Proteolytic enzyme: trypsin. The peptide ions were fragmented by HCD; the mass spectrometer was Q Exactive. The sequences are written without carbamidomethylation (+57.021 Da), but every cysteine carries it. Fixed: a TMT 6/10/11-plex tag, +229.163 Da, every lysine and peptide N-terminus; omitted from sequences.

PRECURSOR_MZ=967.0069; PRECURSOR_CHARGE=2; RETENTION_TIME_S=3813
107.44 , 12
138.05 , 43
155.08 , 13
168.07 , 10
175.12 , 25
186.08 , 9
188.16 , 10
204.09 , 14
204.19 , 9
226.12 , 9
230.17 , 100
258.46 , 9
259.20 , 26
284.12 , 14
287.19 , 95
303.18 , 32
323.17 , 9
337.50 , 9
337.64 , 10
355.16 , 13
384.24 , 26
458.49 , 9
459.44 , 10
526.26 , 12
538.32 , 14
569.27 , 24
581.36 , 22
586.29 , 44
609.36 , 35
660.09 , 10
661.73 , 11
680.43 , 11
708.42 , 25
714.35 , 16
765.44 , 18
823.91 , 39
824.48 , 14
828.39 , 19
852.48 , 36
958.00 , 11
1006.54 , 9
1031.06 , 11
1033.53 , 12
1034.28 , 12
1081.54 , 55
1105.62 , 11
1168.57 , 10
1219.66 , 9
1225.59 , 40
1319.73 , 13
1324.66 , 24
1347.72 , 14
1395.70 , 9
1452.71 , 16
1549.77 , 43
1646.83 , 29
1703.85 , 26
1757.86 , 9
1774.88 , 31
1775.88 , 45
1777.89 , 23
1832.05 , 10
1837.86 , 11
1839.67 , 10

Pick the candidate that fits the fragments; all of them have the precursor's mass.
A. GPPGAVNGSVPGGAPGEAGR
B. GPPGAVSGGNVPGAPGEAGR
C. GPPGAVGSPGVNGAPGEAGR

Answer: C, GPPGAVGSPGVNGAPGEAGR. How many b and y ions does each candidate match? 18 for A, 20 for B and 25 for C.

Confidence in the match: very high, 99%
Labelled peaks: 175.12 [y1], 303.18 [y3], 586.29 [y6], 714.35 [y8], 828.39 [y9], 1081.54 [y12], 1168.57 [y13], 1225.59 [y14], 1324.66 [y15], 1395.70 [y16], 1452.71 [y17], 1549.77 [y18], 1646.83 [y19], 823.91 [y19++], 287.19 [b1], 384.24 [b2], 538.32 [b4], 609.36 [b5], 708.42 [b6], 765.44 [b7], 852.48 [b8], 1006.54 [b10], 1105.62 [b11], 1219.66 [b12], 1347.72 [b14], 569.27 [y6-NH3], 259.20 [a1], 581.36 [a5], 680.43 [a6], 824.48 [a8], 1319.73 [a14], 958.00 [parent-H2O++], 155.08 [internal PG], 226.12 [internal PGA], 284.12 [internal PGE], 323.17 [internal PPGA], 355.16 [internal APGE], 230.17 [whole tag]